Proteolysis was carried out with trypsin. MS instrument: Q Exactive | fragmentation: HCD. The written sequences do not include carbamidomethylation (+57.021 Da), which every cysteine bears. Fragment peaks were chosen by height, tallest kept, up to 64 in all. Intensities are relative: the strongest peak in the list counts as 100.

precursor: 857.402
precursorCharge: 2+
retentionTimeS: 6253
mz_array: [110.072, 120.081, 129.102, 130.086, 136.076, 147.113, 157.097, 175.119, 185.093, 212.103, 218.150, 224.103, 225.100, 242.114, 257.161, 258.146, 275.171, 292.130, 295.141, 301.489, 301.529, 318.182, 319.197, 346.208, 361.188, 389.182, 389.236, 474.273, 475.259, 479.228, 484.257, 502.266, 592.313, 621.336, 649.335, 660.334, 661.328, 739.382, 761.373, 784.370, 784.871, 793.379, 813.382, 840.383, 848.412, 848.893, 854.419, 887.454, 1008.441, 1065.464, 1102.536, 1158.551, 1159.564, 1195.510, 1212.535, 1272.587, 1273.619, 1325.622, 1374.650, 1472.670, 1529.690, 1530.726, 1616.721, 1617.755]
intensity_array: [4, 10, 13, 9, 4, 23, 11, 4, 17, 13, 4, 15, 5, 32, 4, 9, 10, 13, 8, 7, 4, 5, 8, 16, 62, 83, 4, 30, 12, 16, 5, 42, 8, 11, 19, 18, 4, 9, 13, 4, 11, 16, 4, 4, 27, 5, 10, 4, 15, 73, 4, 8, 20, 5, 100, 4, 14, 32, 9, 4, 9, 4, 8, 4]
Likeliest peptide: PSGFIFGCSTGQEAQK
Estimated probability: 99%
Alternative assignments: none found
PTMs: only the fixed ones
Elemental formula: C74H112N20O25S
Theoretical neutral mass: 1712.7828 Da
Cleavages seen: 13 of 15
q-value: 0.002
Taxon: Gallus gallus
Measured neutral mass: 1712.789 Da
Ions assigned:
immonium F	120.081
y1-H2O	129.102
y1-NH3	130.086
y1	147.113
a2	157.097
b2	185.093
b3-H2O	224.103
b3	242.114
y2-H2O	257.161
y2-NH3	258.146
y2	275.171
internal SGF	292.130
internal GFI	318.182
y3	346.208
a4	361.188
b4	389.182
a5	474.273
b5-H2O	484.257
b5	502.266
a6	621.336
b6	649.335
y6	660.334
y7	761.373
y8	848.412
prec-NH3++	848.893
y9	1008.441
y10	1065.464
y11-NH3	1195.510
y11	1212.535
y12	1325.622
y13	1472.670
y14	1529.690
y15	1616.721